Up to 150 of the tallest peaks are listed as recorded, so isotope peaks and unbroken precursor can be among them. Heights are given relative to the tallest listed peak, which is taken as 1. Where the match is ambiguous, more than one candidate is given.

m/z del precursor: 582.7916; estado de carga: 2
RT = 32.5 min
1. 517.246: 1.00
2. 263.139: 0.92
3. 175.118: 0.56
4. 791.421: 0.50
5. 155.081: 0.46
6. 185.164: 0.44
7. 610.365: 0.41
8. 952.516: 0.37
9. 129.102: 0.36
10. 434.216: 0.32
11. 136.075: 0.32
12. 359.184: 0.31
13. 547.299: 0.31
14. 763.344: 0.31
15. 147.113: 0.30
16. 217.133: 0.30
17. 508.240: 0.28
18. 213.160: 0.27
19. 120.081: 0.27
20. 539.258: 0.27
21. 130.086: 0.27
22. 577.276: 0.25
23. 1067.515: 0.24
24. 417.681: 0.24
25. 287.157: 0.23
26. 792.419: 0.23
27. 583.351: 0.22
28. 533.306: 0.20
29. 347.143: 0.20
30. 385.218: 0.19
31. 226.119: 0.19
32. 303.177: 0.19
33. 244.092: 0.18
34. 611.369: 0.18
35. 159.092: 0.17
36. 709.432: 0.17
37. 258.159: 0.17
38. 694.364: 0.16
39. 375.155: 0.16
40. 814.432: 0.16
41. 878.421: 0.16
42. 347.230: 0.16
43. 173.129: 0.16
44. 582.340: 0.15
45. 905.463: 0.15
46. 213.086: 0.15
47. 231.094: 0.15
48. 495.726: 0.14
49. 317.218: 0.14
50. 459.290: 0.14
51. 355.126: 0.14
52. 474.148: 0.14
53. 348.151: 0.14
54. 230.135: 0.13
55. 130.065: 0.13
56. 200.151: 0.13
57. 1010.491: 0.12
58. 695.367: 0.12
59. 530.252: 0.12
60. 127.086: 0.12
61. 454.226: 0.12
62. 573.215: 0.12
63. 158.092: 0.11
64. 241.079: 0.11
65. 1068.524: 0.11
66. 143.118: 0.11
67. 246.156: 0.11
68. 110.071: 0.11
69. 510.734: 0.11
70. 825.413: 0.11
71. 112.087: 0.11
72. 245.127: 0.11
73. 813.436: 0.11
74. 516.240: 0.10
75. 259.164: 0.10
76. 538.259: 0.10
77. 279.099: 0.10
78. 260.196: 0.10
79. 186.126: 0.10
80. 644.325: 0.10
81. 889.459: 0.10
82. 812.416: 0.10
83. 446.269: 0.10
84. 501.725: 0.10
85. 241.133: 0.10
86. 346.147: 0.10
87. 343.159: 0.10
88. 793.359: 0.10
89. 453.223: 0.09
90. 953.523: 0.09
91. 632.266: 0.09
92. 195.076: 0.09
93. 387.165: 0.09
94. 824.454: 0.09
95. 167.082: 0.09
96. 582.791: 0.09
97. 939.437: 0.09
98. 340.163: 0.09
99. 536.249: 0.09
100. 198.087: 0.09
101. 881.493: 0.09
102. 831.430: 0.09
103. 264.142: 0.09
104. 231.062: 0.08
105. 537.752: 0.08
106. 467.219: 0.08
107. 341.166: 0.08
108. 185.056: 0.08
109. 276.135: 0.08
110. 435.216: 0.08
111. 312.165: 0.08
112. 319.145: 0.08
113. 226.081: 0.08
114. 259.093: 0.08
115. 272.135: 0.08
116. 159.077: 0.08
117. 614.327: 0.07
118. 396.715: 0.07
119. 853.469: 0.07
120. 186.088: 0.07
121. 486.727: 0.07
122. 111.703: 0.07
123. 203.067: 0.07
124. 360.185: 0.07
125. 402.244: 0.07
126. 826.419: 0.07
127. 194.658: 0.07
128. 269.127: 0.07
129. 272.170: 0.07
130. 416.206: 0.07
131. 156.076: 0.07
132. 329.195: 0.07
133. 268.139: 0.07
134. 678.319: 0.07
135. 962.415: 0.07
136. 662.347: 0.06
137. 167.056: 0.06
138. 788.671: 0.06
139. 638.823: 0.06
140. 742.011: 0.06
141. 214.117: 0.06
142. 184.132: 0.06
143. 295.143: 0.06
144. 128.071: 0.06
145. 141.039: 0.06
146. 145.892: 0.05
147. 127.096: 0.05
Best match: PGANYEWSLK
P(correct): 99%
Modifications: none; Formula: C54H77N13O16; Calculated monoisotopic mass: 1163.5611 Da; Bond coverage: 9 of 9; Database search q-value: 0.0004
Fragment annotation:
y1 +K 147.113
y2 +L 260.196
y3 +S 347.230
y4 +W 533.306
y5 +E 662.347
y6 +Y 825.413
y8 +AN 1010.491
y9 +G 1067.515
b2 +PG 155.081
b3 +A 226.119
b4 +N 340.163
b6 +YE 632.266
y1-H2O 129.102
y1-NH3 130.086
a2 127.086
a4 312.165
prec 2+ 582.791
imm. Y 136.075
imm. W 159.092
y6 13C 826.419
y9 13C 1068.524

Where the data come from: Protease for the digest: trypsin. The mass spectrometer used was Q Exactive, with HCD as the fragmentation method.